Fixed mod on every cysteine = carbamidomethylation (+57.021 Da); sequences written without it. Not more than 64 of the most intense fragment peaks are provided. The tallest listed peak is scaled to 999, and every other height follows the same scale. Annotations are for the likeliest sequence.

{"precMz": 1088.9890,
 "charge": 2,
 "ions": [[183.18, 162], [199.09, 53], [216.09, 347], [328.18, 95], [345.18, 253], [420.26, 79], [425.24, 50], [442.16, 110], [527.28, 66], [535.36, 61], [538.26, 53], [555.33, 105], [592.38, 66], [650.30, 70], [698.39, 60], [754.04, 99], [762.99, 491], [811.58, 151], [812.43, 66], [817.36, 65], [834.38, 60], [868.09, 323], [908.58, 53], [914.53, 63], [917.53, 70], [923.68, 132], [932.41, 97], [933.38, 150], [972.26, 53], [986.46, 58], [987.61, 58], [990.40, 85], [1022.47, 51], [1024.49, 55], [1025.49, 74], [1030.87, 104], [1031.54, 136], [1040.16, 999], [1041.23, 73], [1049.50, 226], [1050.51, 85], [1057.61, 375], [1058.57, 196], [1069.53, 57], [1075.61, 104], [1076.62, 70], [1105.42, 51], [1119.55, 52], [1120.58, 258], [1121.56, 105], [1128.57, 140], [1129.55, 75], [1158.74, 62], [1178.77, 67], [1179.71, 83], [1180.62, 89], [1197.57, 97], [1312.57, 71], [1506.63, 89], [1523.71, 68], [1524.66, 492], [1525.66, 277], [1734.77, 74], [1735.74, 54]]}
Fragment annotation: 420.26 [y3], 535.36 [y4], 650.30 [y5], 932.41 [y7], 1031.54 [y8], 1525.66 [y12], 216.09 [b2], 345.18 [b3], 442.16 [b4], 555.33 [b5], 834.38 [y7-H3PO4], 914.53 [y7-H2O], 933.38 [y8-H3PO4], 1069.53 [y9-H3PO4], 1197.57 [y10-H3PO4], 1312.57 [y11-H3PO4], 1524.66 [y13-H3PO4], 762.99 [y13-H3PO4^2+], 1734.77 [y15-H3PO4], 868.09 [y15-H3PO4^2+], 199.09 [b2-NH3], 328.18 [b3-NH3], 425.24 [b4-NH3], 538.26 [b5-NH3], 1128.57 [b10-H2O], 527.28 [a5], 1040.16 [precursor-H3PO4^2+]
Rank 1: SQEPIPDDQK(+8.01)VS(+79.97)DDDK(+8.01)EK(+8.01)
Assignment confidence: confident, 99%
Modifications: a heavy SILAC label on K10, phosphorylation on S12, a heavy SILAC label on K16 and a heavy SILAC label on K18
Chemical formula: C67[13C]18H138N17[15N]6O40P
Mass error: -0.0 ppm
Protein: Protein LYRIC (MTDH, Q86UE4)
Protein positions: 415-432
Organism: Homo sapiens
Observed mass: 2175.963 Da
Stretches of unproven order: S1-Q2, D7-K10, S12-D13, K16-K18

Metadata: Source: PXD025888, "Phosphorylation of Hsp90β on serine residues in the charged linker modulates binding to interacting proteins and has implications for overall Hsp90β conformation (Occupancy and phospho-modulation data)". The sample analysed here came from Homo sapiens. The instrument used was Orbitrap Fusion. MS2 resolution: low (0.5 m/z tolerance).